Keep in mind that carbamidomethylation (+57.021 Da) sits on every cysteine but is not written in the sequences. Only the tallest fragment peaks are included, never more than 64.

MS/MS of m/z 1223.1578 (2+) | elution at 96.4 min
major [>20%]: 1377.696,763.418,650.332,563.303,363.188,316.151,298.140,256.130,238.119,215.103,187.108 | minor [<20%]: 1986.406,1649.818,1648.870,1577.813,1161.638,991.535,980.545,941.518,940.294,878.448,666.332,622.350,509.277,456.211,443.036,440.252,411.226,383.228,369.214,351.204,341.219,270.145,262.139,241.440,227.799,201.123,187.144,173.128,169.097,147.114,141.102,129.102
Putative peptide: DVTLPASIASISEGIIDLSSITDK 99%
Modifications: none | Calculated mass: 2444.2898 Da | Matched intensity: 83% | Cleavages seen: 14 of 23 | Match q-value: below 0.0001
Marked peaks: 129.10 y1-H2O; 141.10 internal PA-CO; 147.11 y1; 169.10 internal PA; 173.13 internal VT-CO; 187.11 a2; 201.12 internal VT; 215.10 b2; 238.12 internal PAS-H2O; 256.13 internal PAS; 262.14 y2; 298.14 b3-H2O; 316.15 b3; 363.19 y3; 369.21 internal LPAS; 383.23 internal TLPA; 411.23 b4-H2O; 440.25 internal PASIA; 563.30 y5; 650.33 y6; 763.42 y7; 878.45 y8; 991.54 y9; 1161.64 y11; 1377.70 y13; 1577.81 y15; 1648.87 y16

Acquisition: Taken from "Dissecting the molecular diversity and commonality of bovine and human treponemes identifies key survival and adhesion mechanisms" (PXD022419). Recorded for this sample: material: cell pellet. Proteolysis: trypsin. Measurements were performed with Q Exactive as the instrument.